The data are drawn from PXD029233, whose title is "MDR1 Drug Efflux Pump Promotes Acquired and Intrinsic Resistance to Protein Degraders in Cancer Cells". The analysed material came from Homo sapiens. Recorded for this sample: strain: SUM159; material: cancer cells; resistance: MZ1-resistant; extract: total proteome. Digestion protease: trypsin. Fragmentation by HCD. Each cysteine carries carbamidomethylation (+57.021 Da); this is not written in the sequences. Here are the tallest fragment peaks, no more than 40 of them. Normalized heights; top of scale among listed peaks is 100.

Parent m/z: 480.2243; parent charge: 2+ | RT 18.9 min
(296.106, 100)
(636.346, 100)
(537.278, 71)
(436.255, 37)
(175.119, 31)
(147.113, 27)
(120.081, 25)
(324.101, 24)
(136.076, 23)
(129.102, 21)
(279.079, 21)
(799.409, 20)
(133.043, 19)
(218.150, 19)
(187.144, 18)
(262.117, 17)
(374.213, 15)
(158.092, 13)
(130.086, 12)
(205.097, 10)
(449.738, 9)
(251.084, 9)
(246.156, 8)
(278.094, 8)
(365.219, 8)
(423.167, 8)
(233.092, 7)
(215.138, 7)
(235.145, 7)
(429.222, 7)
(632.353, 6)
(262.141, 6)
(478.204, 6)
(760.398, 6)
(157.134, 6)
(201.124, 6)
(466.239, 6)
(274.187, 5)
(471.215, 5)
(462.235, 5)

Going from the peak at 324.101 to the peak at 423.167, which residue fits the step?
A gap of 99.066 fits valine (V), residue mass 99.068.

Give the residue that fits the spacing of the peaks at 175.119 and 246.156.
Difference 71.037, in line with alanine (A) (residue mass 71.037).

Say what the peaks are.
175.12 (y1 +R); 246.16 (y2 +A); 374.21 (y3 +Q); 537.28 (y4 +Y); 636.35 (y5 +V); 799.41 (y6 +Y); 324.10 (b2 +CY); 423.17 (b3 +V); 158.09 (y1-NH3); 133.04 (a1); 296.11 (a2); 471.22 (precursor-H2O 2+); 462.24 (int(VYQA)); 136.08 (Imm-Y)

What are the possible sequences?
* CYVYQAR (prob. 99%)

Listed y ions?
y1, y2, y3, y4, y5 and y6.

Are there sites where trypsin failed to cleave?
None present.

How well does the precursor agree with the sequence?
Compared with the calculated m/z (480.2238), the error amounts to +1.0 ppm.

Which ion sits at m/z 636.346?
The signal at m/z 636.346 is annotated y5: the last 5 residues (VYQAR), charge 1+.